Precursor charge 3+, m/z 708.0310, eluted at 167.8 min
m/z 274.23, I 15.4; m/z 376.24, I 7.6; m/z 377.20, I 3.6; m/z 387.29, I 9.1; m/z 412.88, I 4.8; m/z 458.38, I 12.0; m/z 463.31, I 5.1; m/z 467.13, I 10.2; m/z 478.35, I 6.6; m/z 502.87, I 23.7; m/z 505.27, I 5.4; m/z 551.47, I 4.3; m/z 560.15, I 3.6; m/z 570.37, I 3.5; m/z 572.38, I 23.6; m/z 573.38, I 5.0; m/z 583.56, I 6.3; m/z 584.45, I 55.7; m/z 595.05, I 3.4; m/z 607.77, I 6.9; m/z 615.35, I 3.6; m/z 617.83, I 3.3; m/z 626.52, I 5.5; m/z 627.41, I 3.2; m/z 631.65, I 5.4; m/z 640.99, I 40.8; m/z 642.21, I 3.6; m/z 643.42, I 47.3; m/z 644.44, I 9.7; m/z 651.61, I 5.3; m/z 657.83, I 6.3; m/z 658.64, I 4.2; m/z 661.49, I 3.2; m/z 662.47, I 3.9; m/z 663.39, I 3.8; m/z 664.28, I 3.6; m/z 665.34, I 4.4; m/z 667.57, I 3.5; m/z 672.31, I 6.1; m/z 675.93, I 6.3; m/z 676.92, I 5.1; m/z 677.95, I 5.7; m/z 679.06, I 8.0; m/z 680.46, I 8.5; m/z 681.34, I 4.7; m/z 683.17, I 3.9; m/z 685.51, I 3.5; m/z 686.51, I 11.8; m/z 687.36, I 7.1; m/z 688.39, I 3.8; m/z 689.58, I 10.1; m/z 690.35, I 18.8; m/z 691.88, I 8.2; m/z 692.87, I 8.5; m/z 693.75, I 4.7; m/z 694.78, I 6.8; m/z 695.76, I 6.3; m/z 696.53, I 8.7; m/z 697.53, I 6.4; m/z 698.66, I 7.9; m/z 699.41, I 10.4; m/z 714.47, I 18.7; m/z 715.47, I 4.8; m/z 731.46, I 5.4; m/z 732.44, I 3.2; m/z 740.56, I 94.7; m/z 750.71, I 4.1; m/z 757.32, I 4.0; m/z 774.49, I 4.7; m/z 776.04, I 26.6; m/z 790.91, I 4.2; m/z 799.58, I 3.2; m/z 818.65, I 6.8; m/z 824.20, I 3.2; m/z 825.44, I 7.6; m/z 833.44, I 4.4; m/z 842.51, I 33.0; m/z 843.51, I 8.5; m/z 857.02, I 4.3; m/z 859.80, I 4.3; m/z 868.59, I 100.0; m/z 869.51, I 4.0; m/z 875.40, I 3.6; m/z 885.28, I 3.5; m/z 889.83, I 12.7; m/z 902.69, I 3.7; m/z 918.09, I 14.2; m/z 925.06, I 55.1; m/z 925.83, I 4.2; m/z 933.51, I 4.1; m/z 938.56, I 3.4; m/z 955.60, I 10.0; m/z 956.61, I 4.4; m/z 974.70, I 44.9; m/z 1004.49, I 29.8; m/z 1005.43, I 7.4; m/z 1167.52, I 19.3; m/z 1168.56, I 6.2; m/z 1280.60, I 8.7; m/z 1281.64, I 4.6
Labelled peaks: 274.23 = y2, 387.29 = y3, 458.38 = y4, 572.38 = y5, 643.42 = y6, 714.47 = y7, 842.51 = y8, 955.60 = y9, 478.35 = y9^2, 505.27 = b3, 933.51 = b7, 1004.49 = b8, 502.87 = b8^2, 1167.52 = b9, 584.45 = b9^2, 1280.60 = b10, 640.99 = b10^2, 740.56 = b12^2, 776.04 = b13^2, 868.59 = b15^2, 925.06 = b16^2, 974.70 = b17^2, 825.44 = y8-17, 573.38 = y5 13C, 644.44 = y6 13C, 715.47 = y7 13C, 843.51 = y8 13C, 956.61 = y9 13C, 1005.43 = b8 13C, 1168.56 = b9 13C, 1281.64 = b10 13C
Call: (tmt)-M(ox)AGPSEDAYLQAANALVR (prob. 95%)
Mods: a TMT 6/10/11-plex tag on the N-terminus and oxidation on M1; Formula: C88[13C]4H149N24[15N]O30S; Monoisotopic mass: 2121.0727 Da; Mass error: -0.7 ppm; Bond coverage: 12 of 17; Taxon: Mus musculus; Peptide ends: one end was not made by the enzyme

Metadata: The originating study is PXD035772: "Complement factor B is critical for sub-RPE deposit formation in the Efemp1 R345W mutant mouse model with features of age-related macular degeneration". The sample under study is from Mus musculus. Digested with trypsin. MS instrument: Orbitrap Fusion Lumos | fragmentation: CID. Fragment tolerance: 0.5 m/z.